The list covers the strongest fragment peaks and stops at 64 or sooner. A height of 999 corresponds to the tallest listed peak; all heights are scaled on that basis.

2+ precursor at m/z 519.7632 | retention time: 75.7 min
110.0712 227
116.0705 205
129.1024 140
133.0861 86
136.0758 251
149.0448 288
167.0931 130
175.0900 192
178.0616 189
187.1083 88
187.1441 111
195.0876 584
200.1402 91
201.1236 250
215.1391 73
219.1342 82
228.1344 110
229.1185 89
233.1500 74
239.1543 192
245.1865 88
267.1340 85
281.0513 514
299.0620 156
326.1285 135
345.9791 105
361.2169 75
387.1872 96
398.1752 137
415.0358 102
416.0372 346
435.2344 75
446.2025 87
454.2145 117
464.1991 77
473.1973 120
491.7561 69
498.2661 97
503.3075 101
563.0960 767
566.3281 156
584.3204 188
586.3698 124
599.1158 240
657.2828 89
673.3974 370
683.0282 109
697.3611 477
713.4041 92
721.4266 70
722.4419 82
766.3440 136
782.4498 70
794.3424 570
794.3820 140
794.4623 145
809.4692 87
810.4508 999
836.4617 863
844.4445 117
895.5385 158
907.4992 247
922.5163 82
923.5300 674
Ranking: {"GHMFPSHLL": "99%"}
Formula: C48H71N13O11S; Precursor mass error: +0.2 ppm; Bond coverage: 6 of 8; Protein's organism: Homo sapiens; Residues whose order the peaks leave open: G1-H2, P5-S6
Annotated peaks: 245.1865 -> y2 | 566.3281 -> y5 | 713.4041 -> y6 | 844.4445 -> y7 | 195.0876 -> b2 | 326.1285 -> b3 | 473.1973 -> b4 | 657.2828 -> b6 | 794.3424 -> b7 | 454.2145 -> b8(2+) | 167.0931 -> a2 | 766.3440 -> a7 | 110.0712 -> immonium H
Probably co-isolated: MAYSNLLRA [z=2] - 586.3698 -> y5 | 673.3974 -> y6 | 836.4617 -> y7 | 907.4992 -> y8

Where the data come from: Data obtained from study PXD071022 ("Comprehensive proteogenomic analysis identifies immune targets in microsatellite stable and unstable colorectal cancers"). This one is from Homo sapiens. Sample conditions: material: primary tumor tissue (colon); clinical group: colorectal adenocarcinoma; extract: HLA class I peptides (W6/32 immunoprecipitation). The peptides were not produced by a protease digestion step. Instrument = Orbitrap Ascend.